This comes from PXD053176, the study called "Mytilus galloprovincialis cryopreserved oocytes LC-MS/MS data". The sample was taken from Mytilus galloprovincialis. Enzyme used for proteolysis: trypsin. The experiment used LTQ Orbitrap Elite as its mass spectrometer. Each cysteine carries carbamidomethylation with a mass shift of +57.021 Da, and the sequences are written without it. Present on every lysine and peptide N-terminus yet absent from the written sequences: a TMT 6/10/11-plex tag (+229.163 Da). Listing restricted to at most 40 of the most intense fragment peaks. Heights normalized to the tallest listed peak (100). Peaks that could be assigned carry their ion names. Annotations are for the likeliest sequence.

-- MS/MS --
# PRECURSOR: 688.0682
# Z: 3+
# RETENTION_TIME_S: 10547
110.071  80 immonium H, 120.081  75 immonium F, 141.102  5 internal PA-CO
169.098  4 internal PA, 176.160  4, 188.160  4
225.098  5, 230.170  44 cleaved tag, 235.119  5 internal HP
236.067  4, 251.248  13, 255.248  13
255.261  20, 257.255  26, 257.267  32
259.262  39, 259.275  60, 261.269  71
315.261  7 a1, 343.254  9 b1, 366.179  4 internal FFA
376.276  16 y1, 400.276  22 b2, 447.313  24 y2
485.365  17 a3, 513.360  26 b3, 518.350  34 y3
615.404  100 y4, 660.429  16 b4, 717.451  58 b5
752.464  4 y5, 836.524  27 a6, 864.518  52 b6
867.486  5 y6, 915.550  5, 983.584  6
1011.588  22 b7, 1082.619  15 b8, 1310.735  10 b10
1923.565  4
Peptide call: LGIFGFFALDHPAAK - 99%
Modifications: only the fixed ones
Formula: C95[13C]8H154N20[15N]2O22
Calculated monoisotopic mass: 2061.1817 Da
Error: +0.5 ppm
Matched intensity: 69%
Backbone bonds with an ion: 14 of 14
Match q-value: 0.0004
Observed mass: 2061.183 Da